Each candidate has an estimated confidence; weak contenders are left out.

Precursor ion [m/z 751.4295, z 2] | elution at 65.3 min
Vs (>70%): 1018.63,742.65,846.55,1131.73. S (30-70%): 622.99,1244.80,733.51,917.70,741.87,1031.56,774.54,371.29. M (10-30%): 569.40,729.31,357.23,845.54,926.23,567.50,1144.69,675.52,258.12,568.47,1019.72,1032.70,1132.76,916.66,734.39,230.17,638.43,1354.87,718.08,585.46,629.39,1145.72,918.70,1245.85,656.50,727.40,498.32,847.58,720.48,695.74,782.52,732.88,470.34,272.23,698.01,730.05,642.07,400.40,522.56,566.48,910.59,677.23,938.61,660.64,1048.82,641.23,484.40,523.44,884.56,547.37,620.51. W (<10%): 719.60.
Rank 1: [Carbamidomethyl]-TVIITAGNGAFKPR (0.50)
Fragment annotation: 230.17 -> a2+ | 258.12 -> b2+ | 272.23 -> y2+ | 371.29 -> b3+ | 400.40 -> y3+ | 484.40 -> b4+ | 547.37 -> y4+ | 566.48 -> y11++ | 567.50 -> b5-H2O+ | 585.46 -> b5+ | 622.99 -> y12++ | 638.43 -> b6-H2O+ | 656.50 -> b6+ | 675.52 -> y6+ | 742.65 -> prec-H2O++ | 846.55 -> y8+ | 847.58 -> y8+ isotope | 884.56 -> b9+ | 917.70 -> y9+ | 918.70 -> y9+ isotope | 938.61 -> b10-NH3+ | 1018.63 -> y10+ | 1019.72 -> y10+ isotope | 1131.73 -> y11+ | 1132.76 -> y11+ isotope | 1244.80 -> y12+ | 1245.85 -> y12+ isotope

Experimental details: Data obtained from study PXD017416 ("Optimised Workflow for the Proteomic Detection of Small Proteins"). Species: Bacillus subtilis subsp. subtilis str. 168. Recorded for this sample: strain: 168 trp+; material: cells; extract: trypsin digest; method: LTQ Orbitrap Elite, CID. Digest: trypsin. Precursors were fragmented using CID. The fragment scans are low resolution (about ±0.5 m/z).